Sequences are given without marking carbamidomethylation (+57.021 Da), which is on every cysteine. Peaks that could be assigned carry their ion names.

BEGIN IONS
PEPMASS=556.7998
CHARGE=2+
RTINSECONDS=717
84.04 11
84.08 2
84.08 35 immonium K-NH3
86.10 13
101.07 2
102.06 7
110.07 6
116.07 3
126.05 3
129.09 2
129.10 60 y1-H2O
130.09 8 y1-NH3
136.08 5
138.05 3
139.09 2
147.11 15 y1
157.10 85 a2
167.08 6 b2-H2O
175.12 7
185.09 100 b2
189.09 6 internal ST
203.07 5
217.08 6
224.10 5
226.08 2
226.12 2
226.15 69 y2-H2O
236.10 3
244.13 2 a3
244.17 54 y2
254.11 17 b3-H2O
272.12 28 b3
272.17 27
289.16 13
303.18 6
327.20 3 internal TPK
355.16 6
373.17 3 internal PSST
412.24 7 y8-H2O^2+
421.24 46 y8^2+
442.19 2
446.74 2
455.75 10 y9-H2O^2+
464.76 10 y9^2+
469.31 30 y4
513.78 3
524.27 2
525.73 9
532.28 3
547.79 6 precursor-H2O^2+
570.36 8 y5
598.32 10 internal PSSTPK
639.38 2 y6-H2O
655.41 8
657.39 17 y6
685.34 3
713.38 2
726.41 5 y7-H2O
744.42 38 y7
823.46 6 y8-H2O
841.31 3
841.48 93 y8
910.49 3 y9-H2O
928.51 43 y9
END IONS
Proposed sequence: SPSPSSTPKPK
P(correct): 99%
Precursor error: -2.1 ppm
Matched intensity: 82%
Bonds covered: 8 of 10
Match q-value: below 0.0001
Precursor neutral mass: 1111.585 Da

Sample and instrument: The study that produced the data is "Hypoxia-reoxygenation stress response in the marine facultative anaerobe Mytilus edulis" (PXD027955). Sampled organism(s): Mytilus edulis. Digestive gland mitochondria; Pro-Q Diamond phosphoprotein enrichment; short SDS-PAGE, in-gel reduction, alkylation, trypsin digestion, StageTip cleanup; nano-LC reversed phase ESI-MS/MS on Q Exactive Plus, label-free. Conditions of this sample: material: digestive gland mitochondria; extract: phosphoprotein enrichment; treatment: normoxic control. Digested with trypsin.